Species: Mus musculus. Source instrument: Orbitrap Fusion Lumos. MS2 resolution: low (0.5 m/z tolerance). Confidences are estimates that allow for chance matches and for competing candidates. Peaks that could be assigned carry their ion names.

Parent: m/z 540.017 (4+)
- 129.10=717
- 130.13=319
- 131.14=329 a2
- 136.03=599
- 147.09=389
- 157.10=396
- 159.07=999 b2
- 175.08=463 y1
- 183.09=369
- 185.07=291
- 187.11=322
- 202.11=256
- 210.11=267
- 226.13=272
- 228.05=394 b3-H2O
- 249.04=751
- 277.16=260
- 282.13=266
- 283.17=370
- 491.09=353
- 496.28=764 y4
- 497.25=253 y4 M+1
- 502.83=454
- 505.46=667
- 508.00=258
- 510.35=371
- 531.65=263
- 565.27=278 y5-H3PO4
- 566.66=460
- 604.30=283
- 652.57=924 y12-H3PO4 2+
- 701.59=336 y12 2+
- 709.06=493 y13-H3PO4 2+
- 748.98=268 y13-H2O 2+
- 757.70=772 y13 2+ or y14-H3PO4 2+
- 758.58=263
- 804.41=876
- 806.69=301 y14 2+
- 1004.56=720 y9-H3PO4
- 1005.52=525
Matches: {"ASSVNSPLGNKPQTLS[Phospho]PSHR": 0.98}
Calculated mass: 2156.0375 Da; Bond coverage: 5 of 19; Organism: Mus musculus; Measured neutral mass: 2156.039 Da